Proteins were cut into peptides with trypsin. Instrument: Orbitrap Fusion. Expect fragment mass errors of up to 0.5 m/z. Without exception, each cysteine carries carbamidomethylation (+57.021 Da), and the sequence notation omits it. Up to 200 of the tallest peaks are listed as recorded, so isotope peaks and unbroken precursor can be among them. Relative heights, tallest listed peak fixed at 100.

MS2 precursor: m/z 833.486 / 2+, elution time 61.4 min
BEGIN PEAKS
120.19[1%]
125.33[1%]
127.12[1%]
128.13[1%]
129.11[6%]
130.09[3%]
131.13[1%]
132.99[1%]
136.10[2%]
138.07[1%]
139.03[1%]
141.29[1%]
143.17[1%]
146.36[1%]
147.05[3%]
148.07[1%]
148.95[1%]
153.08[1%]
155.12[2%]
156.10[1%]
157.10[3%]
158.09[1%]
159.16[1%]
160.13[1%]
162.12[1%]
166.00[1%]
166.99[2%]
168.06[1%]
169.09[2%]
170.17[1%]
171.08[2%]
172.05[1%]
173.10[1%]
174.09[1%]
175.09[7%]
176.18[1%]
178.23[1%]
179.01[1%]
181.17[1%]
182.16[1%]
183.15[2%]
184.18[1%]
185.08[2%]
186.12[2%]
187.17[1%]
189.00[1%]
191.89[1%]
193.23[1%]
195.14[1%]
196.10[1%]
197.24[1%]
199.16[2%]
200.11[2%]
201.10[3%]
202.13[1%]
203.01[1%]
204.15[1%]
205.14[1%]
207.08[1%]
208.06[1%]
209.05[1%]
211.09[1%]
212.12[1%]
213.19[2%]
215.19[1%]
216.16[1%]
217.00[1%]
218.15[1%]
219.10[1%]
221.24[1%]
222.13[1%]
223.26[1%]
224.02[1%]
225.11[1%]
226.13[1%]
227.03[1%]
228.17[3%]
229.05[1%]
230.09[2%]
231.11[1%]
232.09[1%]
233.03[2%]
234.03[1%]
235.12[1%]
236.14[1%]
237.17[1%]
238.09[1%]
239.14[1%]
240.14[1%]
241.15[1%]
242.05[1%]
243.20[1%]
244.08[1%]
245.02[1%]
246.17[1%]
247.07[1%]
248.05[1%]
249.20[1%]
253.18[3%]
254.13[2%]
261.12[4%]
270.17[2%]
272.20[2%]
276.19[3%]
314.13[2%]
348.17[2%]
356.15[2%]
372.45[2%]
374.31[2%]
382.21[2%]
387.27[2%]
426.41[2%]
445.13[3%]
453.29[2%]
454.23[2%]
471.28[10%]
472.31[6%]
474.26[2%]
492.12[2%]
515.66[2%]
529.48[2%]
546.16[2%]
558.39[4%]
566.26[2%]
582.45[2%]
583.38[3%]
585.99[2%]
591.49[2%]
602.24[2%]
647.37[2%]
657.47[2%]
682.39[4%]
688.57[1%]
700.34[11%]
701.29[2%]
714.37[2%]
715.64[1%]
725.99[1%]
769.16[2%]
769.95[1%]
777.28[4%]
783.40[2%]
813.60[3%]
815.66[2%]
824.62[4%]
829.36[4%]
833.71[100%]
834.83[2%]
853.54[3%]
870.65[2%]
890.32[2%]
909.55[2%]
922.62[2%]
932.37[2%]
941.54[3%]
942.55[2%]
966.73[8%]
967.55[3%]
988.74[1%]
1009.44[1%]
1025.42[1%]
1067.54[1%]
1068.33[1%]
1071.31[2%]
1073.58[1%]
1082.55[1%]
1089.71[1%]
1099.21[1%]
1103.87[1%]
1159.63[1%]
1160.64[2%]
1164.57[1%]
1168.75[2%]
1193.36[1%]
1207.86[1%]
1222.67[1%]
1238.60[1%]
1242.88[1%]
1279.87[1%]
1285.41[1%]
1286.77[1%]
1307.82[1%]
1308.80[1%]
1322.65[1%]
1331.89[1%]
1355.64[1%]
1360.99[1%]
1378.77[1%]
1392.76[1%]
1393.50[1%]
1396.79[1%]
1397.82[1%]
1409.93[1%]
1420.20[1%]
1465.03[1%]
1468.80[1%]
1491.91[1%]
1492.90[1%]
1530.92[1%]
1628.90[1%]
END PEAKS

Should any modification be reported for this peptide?
Negative.

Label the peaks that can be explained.
157.10 -> y1-H2O; 175.09 -> y1; 253.18 -> b2-NH3; 270.17 -> b2; 382.21 -> b3-NH3; 657.47 -> y7; 682.39 -> b6-H2O; 700.34 -> b6; 701.29 -> b6 M+1; 777.28 -> y15(2+); 813.60 -> b7; 824.62 -> parent-H2O(2+); 853.54 -> y9; 966.73 -> y10; 967.55 -> y10 M+1; 1168.75 -> y12; 1222.67 -> b12; 1307.82 -> a13; 1378.77 -> y14-H2O; 1392.76 -> b14; 1396.79 -> y14; 1397.82 -> y14 M+1; 1491.91 -> b15; 1492.90 -> b15 M+1

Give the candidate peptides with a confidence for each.
#1 IREVSDIPVGVGLGVR, probability 99%

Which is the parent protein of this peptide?
Tryptophan synthase alpha chain (trpA, I7FLJ2), residues 198 to 213.

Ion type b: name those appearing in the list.
b2, b6, b7, b12, b14 and b15.

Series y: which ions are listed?
y1, y7, y9, y10, y12, y14 and y15.

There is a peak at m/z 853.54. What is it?
The peak at m/z 853.54 is y9: the last 9 residues (PVGVGLGVR), charge 1+.